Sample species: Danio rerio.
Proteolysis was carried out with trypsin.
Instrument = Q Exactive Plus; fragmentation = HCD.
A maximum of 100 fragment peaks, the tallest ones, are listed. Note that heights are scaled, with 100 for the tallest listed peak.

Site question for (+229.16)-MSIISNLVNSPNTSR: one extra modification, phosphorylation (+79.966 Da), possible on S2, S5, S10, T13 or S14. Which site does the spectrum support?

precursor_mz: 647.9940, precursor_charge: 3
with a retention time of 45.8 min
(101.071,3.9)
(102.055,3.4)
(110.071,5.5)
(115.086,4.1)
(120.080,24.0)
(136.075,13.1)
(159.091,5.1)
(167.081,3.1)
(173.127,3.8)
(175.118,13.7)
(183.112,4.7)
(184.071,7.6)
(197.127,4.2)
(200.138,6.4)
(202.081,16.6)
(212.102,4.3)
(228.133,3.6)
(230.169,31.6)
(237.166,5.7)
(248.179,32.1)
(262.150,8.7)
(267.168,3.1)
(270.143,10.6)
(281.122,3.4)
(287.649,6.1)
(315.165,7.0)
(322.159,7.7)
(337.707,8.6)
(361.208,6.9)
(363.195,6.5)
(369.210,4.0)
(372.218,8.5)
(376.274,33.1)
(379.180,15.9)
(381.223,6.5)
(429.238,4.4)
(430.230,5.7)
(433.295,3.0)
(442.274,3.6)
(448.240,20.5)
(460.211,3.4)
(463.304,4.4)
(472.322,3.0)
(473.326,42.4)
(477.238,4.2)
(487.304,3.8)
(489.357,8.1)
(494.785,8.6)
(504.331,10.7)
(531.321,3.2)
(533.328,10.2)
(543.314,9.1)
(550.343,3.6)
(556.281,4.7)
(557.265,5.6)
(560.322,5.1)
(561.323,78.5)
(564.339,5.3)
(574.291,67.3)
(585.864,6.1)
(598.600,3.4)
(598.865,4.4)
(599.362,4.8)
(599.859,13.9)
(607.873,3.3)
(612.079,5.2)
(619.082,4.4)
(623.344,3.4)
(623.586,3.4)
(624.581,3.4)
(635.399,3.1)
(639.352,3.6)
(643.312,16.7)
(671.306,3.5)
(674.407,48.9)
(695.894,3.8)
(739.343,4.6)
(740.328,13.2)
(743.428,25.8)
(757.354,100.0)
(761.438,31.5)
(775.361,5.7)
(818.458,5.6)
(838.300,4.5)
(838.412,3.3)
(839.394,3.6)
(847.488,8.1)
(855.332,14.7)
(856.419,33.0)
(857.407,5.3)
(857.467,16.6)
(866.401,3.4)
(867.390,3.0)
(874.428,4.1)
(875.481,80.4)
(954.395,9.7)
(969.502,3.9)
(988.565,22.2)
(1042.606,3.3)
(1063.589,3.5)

The ions y5++ at 287.649, y3 at 363.195 and y5 at 574.291 fit S10 and not T13. y2 at 262.150, y3 at 363.195 and y5 at 574.291 will fit S10 but will not fit S14. S10, not S5, is consistent with b5 at 761.438, b6 at 875.481 and b7 at 988.565. The site is S10, and the peptide is written (+229.16)-MSIISNLVNS(+79.97)PNTSR.

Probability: 0.99
Interpreted peaks:
175.12  y1
184.07  internal SN-H2O
200.14  internal NL-CO
202.08  internal SN
212.10  internal PN
228.13  internal NL
230.17  intact tag
262.15  y2
287.65  y5++
315.17  internal ISN
322.16  y6-H3PO4++
361.21  b1
363.20  y3
379.18  y7-H3PO4++
430.23  b2-H2O
448.24  b2
460.21  y4-NH3
477.24  y4
533.33  a3
543.31  b3-H2O
556.28  y5-H2O
557.27  y5-NH3
561.32  b3
574.29  y5
643.31  y6-H3PO4
674.41  b4
743.43  b5-H2O
757.35  y7-H3PO4
761.44  b5
838.30  y7-NH3
847.49  a6
855.33  y7
856.42  y8-H3PO4
857.47  b6-H2O
875.48  b6
954.40  y8
969.50  y9-H3PO4
988.57  b7